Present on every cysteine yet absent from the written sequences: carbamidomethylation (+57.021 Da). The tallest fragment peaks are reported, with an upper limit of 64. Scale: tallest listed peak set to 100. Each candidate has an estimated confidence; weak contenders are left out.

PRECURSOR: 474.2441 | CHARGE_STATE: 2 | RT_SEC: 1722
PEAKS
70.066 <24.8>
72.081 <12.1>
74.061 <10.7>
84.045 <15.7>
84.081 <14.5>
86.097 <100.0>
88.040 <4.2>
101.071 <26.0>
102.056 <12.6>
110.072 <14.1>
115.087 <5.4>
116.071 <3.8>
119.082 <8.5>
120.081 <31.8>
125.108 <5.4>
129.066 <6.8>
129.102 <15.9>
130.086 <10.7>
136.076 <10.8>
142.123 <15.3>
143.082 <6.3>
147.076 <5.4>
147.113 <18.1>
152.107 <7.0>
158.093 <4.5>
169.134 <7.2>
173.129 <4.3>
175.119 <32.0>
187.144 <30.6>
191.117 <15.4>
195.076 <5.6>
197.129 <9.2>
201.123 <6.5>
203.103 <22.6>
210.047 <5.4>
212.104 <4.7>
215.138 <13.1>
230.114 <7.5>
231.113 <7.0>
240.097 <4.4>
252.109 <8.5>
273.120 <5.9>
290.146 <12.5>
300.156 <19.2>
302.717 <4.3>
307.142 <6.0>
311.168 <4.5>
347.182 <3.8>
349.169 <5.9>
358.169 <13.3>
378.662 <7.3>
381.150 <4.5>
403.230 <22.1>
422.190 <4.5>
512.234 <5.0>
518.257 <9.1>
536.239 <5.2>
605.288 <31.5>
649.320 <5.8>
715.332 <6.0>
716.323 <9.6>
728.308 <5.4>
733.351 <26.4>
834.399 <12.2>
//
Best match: LTQSDIDR
ID confidence: 99%
Mods: none; Molecular formula: C38H66N12O16; Mass error: +1.8 ppm; Bond coverage: 7 of 7; Protein match: Heat shock protein 70 (CELE_F44E5.4, G5ECU5); Order taken from the database: none
Annotation: {"immonium T": 74.061, "immonium Q-NH3": 84.045, "immonium L/I": 86.097, "immonium D": 88.040, "immonium Q": 101.071, "y1-NH3": 158.093, "y1": 175.119, "a2": 187.144, "b2-H2O": 197.129, "internal TQ-H2O": 212.104, "b2": 215.138, "internal TQ": 230.114, "y2-NH3": 273.120, "y2": 290.146, "y6-H2O++": 358.169, "y3": 403.230, "y4": 518.257, "y5": 605.288, "y6-H2O": 715.332, "y6-NH3": 716.323, "y6": 733.351, "y7": 834.399}

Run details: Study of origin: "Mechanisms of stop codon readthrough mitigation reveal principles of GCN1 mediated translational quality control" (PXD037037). The study's record names Caenorhabditis elegans and Homo sapiens. enzyme=trypsin. The spectra come from Q Exactive HF, and fragmentation was by HCD.